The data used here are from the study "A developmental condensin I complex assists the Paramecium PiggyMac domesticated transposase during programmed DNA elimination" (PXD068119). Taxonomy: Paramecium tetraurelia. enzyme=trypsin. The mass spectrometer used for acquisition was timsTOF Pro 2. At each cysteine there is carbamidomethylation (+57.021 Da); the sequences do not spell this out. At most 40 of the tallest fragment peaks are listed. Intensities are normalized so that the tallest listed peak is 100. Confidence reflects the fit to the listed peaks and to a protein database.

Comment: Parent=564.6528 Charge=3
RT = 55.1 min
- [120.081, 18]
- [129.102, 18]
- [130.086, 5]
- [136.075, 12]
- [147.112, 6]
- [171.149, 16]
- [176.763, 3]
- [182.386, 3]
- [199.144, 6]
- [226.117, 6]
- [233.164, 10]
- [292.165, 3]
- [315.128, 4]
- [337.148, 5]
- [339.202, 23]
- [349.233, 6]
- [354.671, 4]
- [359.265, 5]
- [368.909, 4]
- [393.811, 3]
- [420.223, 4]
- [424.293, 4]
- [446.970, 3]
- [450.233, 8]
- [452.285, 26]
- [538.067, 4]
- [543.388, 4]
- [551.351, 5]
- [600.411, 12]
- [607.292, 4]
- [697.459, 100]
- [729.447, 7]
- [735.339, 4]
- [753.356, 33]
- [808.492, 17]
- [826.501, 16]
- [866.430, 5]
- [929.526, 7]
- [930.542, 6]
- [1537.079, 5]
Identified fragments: 147.112 [y1]; 359.265 [y3]; 543.388 [y5]; 600.411 [y6]; 697.459 [y7]; 349.233 [y7^2]; 826.501 [y8]; 292.165 [b2]; 753.356 [b6]; 129.102 [y1-18]; 130.086 [y1-17]; 808.492 [y8-18]; 735.339 [b6-18]; 226.117 [PGA internal]; 315.128 [EGQ internal]; 339.202 [PGAL internal]; 452.285 [PGALI internal]; 551.351 [PGALIV internal]; 120.081 [immonium F]; 136.075 [immonium Y]
Peptide: YKEGQFIEPGALIVK, 0.99
Modifications: none
Chemical formula: C80H126N18O22
Calculated mass: 1690.9294 Da
Bond coverage: 8 of 14
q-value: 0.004
Protein: Uncharacterized protein (GSPATT00001876001, A0D718)
Neutral mass: 1690.937 Da
Order taken from the database: Y1-K2, E3-F6, A11-L12, I13-V14